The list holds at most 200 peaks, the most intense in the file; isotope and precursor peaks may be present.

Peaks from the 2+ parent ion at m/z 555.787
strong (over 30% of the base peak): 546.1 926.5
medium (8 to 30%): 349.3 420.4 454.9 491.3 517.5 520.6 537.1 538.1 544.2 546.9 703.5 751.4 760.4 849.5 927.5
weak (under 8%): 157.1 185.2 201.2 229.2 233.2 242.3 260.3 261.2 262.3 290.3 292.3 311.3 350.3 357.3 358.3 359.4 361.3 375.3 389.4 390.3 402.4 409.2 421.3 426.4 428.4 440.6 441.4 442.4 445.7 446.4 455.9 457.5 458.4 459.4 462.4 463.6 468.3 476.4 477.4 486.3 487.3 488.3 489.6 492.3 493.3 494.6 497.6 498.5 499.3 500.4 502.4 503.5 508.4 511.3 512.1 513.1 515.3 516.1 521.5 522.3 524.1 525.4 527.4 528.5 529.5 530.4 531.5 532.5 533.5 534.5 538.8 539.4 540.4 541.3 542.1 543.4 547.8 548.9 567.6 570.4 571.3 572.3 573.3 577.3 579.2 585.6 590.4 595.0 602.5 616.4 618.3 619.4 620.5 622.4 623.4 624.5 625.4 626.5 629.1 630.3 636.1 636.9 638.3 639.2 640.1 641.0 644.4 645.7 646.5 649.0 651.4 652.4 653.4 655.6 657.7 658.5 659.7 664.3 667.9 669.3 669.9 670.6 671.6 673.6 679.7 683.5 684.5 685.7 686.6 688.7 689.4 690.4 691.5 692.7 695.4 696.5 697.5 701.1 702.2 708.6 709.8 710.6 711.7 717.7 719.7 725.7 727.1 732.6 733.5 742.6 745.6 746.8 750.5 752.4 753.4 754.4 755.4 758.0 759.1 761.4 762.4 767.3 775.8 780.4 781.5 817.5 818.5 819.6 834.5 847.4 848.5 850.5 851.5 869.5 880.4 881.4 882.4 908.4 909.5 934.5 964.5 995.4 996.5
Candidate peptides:
  AIGDEYTTLK (confidence 0.99)
Modifications: none
Calculated monoisotopic mass: 1109.5605 Da
Bond coverage: 8 of 9
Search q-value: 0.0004
Observed mass: 1109.559 Da
Assignments: 185.2 b2; 260.3 y2; 357.3 b4; 361.3 y3; 454.9 y8-18^2; 462.4 y4; 486.3 b5; 520.6 y9^2; 625.4 y5; 626.5 y5 iso1; 750.5 b7; 754.4 y6; 755.4 y6 iso1; 869.5 y7; 926.5 y8; 927.5 y8 iso1

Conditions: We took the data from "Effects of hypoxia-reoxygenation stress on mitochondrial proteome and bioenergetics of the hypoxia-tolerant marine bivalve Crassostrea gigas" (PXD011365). The sample was obtained from Magallana gigas. Sample conditions: material: gill mitochondria; extract: phosphoprotein-enriched mitochondrial proteins. The proteins had been digested by trypsin. The fragment scans are low resolution (about ±0.5 m/z).